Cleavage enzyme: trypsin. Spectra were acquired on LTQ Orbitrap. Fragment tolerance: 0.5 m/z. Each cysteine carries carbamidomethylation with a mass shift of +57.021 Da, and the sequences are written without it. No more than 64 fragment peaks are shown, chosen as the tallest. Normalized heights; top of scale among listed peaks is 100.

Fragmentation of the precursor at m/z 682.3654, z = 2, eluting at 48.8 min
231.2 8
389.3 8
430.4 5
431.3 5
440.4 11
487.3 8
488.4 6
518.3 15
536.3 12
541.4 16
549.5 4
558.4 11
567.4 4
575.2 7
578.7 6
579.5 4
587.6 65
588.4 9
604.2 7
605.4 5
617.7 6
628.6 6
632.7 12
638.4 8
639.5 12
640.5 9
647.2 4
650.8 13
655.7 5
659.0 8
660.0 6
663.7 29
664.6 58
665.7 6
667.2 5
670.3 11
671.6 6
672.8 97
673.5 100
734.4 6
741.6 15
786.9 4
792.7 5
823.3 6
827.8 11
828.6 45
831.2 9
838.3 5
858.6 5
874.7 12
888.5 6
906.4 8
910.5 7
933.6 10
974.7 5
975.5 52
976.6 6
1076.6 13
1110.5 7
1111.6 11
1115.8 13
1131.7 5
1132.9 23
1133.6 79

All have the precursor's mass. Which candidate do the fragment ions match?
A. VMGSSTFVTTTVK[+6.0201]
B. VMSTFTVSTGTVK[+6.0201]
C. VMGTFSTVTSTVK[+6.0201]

C, which is VMGTFSTVTSTVK[+6.0201]. Matched b and y fragment ions: 6 for A, 5 for B and 15 for C.

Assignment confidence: confident, 99%
Identified fragments:
* 231.2 = b2
* 389.3 = b4
* 440.4 = y4
* 518.3 = b5-H2O
* 536.3 = b5
* 541.4 = y5
* 558.4 = y11-H2O^2+
* 567.4 = y11^2+
* 673.5 = parent-H2O^2+
* 741.6 = y7
* 828.6 = y8
* 975.5 = y9
* 976.6 = y9 iso1
* 1076.6 = y10
* 1115.8 = y11-H2O
* 1133.6 = y11